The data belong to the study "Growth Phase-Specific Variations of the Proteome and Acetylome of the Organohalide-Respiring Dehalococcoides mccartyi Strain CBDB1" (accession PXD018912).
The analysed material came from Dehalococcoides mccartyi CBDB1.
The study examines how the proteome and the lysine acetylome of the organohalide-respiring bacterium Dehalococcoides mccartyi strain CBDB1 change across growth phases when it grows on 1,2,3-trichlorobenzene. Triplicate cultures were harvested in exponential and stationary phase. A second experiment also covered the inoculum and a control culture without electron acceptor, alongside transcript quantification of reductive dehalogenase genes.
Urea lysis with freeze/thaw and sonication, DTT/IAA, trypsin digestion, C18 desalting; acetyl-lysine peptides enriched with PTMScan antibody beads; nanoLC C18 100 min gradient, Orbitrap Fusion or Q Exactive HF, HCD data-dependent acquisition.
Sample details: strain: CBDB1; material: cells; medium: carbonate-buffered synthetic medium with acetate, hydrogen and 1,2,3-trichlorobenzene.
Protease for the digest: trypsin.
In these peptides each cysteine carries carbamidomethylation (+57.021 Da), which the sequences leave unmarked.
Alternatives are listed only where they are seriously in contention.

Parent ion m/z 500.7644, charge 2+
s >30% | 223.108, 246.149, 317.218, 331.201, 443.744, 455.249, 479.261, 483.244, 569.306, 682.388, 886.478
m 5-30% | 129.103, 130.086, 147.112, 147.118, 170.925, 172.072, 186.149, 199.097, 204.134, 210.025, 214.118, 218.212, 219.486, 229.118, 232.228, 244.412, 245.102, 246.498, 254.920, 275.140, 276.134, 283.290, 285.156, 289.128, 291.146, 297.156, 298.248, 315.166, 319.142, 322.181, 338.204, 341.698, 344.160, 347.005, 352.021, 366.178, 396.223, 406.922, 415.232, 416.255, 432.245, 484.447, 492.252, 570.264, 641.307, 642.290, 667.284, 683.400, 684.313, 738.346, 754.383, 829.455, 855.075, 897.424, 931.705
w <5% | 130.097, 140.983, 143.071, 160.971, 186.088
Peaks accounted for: 147.112 = y1, 204.134 = y2, 317.218 = y3, 432.245 = y4, 569.306 = y5, 285.156 = y5++, 682.388 = y6, 341.698 = y6++, 829.455 = y7, 415.232 = y7++, 886.478 = y8, 443.744 = y8++, 172.072 = b2, 319.142 = b3, 684.313 = b6, 129.103 = y1-H2O, 130.086 = y1-NH3, 291.146 = a3, 492.252 = precursor-NH3++, 366.178 = int(LHD), 479.261 = int(LHDI)
Top hit: (+43.01)-AGFLHDIGK (probable)
Modified residues: carbamylation on the N-terminus
Precursor mass error: +0.5 ppm
Bond coverage: 8 of 8
Taxon: Dehalococcoides mccartyi
Neutral mass: 999.514 Da